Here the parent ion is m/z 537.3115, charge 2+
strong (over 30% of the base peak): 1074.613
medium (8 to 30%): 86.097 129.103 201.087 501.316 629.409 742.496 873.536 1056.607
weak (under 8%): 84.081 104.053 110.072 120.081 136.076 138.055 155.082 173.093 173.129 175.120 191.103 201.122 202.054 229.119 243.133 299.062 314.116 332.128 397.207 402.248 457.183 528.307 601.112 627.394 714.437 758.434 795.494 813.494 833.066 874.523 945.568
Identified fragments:
- 84.081: immonium K-17
- 86.097: immonium L/I
- 104.053: immonium M
- 173.093: a2
- 175.120: y1
- 201.087: b2
- 314.116: b3-18
- 332.128: b3
- 402.248: y3
- 501.316: y4
- 528.307: precursor-18^2
- 629.409: y5
- 742.496: y6
- 873.536: y7
Putative peptide: EAMLKVINR (confidence 99%)
Elemental formula: C46H84N14O13S
Protein's organism: Homo sapiens
Observed mass: 1072.608 Da
Stretches of unproven order: E1-A2, I7-N8

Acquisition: The sample derives from Homo sapiens. Sample conditions: extract: MHC class I immunoprecipitated peptides. The peptides under study were measured in the absence of a protease digestion step. Measured on orbitrap.